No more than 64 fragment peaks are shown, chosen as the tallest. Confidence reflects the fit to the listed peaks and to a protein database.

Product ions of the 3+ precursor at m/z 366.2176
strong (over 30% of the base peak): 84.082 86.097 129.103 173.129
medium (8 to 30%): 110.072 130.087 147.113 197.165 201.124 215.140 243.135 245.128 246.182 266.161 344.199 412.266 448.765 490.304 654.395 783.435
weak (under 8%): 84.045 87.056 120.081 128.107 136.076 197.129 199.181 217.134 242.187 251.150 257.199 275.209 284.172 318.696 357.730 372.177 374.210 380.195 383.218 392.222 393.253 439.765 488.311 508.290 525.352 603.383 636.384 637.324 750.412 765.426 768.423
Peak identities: y1 = 147.113 | y2 = 275.209 | y3 = 412.266 | y4 = 525.352 | y5 = 654.395 | y6 = 783.435 | y6++ = 392.222 | y7++ = 448.765 | b2 = 201.124 | y1-H2O = 129.103 | y1-NH3 = 130.087 | y2-H2O = 257.199 | y5-H2O = 636.384 | y5-H2O++ = 318.696 | y6-H2O = 765.426 | y6-H2O++ = 383.218 | a2 = 173.129 | int(LE-CO) = 215.140 | int(LE) = 243.135 | int(IH) = 251.150 | int(HK) = 266.161 | int(LEE) = 372.177 | int(EIH) = 380.195 | int(EIHK) = 508.290 | immonium E-H2O = 84.045 | immonium K-NH3 = 84.082 | immonium L/I = 86.097 | immonium H = 110.072
Peptide call: SLLEEIHKK (99%)
Modified residues: none
Calculated monoisotopic mass: 1095.6288 Da
Precursor mass error: +2.0 ppm
Intensity explained: 79%
Bond coverage: 7 of 8
Residues the ladder does not order: S1-L2

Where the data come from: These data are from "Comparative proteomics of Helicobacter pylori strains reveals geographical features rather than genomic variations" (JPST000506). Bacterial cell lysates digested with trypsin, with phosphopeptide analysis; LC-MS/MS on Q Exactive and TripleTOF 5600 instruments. Recorded for this sample: organism: Helicobacter pylori. Proteins were subjected to digestion with trypsin.